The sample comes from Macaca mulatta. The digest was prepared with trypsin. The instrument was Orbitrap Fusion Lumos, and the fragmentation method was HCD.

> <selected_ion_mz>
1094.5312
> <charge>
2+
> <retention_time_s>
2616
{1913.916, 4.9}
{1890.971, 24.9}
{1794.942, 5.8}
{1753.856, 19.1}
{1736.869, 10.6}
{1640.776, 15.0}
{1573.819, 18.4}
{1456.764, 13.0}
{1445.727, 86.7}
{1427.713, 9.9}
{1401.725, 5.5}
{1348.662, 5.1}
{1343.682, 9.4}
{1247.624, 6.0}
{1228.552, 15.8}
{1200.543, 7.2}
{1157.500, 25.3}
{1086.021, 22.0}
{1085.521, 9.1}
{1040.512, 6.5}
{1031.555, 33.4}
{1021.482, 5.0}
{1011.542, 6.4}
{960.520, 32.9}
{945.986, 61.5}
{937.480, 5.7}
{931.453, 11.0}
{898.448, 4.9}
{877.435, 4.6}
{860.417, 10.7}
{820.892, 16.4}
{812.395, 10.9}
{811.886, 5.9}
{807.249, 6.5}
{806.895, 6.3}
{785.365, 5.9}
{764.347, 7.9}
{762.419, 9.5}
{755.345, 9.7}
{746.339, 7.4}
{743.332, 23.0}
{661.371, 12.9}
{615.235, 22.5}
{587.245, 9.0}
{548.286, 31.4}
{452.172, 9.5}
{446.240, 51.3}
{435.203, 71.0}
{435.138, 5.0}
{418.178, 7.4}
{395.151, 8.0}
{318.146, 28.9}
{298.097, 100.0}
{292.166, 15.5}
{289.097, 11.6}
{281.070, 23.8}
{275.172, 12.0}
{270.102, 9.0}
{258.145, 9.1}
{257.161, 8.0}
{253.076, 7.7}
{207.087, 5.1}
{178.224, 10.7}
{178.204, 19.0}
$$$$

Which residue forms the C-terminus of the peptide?
Lysine, written K.

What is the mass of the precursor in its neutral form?
Taking the proton mass 1.00728 off the m/z and then multiplying by 2 gives 2187.048 Da.

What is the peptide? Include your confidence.
C[+57.0215]HPGYKPTTDAPTTLIC[+57.0215]QK (almost certain, 99%)

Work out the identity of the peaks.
{"y(2)": 275.172, "y(3)": 435.203, "y(4)": 548.286, "y(5)": 661.371, "y(6)": 762.419, "y(8)": 960.520, "y(9)": 1031.555, "y(11)": 1247.624, "y(13)": 1445.727, "y(14)": 1573.819, "y(17)": 1890.971, "y(17) 2+": 945.986, "b(2)": 298.097, "b(3)": 395.151, "b(4)": 452.172, "b(5)": 615.235, "b(6)": 743.332, "b(10)": 1157.500, "b(11)": 1228.552, "b(14) 2+": 764.347, "b(15)": 1640.776, "b(15) 2+": 820.892, "b(16)": 1753.856, "b(16) 2+": 877.435, "b(18) 2+": 1021.482, "y(2)-H2O": 257.161, "y(2)-NH3": 258.145, "y(3)-NH3": 418.178, "y(13)-H2O": 1427.713, "y(17)-NH3 2+": 937.480, "b(14)-H2O 2+": 755.345, "b(15)-H2O 2+": 811.886, "a(2)": 270.102, "a(5)": 587.245, "a(11)": 1200.543, "prec-H2O 2+": 1085.521, "prec-NH3 2+": 1086.021, "int(C[+57.0215]Q)": 289.097, "int(YK)": 292.166, "int(PGY)": 318.146, "int(PGYK)": 446.240, "b(15)-H2O 2+ isotope": 812.395}

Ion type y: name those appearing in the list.
y2, y3, y4, y5, y6, y8, y9, y11, y13, y14 and y17.

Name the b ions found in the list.
b2, b3, b4, b5, b6, b10, b11, b14, b15, b16 and b18.